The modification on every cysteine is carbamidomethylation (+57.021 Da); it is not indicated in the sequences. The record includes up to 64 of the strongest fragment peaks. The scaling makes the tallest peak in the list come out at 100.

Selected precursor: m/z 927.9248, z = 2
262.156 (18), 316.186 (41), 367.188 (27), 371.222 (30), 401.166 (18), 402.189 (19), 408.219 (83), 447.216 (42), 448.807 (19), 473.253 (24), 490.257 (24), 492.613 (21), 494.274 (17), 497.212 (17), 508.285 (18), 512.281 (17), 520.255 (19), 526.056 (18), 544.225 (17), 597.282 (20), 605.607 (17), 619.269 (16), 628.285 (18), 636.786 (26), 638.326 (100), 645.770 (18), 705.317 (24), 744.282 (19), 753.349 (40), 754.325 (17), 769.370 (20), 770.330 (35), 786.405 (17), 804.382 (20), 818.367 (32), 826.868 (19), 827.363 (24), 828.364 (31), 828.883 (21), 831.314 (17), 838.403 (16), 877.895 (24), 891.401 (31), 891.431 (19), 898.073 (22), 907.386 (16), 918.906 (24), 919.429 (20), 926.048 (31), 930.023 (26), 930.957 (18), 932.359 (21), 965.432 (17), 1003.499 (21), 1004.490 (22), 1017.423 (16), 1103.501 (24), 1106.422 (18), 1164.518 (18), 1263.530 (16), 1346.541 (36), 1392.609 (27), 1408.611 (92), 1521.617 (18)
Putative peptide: TTLMASSCLHDMVFNK (0.99)
Molecular formula: C78H127N21O25S3; Precursor mass error: -6.7 ppm; Matched intensity: 37%; Cleavages seen: 8 of 15; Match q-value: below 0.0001; Precursor neutral mass: 1853.835 Da
Peaks accounted for: 638.326: y5, 1408.611: y12, 408.219: y3, 447.216: b4, 316.186: b3, 753.349: y6, 770.330: y13(2+), 818.367: y14-NH3(2+), 490.257: y4-NH3, 827.363: y14(2+) iso1, 918.906: parent-H2O(2+), 1003.499: y8, 826.868: y14(2+), 965.432: b9, 497.212: LHDM internal

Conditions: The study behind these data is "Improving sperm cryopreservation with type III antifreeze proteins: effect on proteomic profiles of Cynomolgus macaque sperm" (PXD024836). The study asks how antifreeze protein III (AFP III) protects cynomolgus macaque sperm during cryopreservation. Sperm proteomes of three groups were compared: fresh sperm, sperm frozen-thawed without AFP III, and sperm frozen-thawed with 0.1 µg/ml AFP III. Digested with trypsin. The experiment used timsTOF Pro as its mass spectrometer.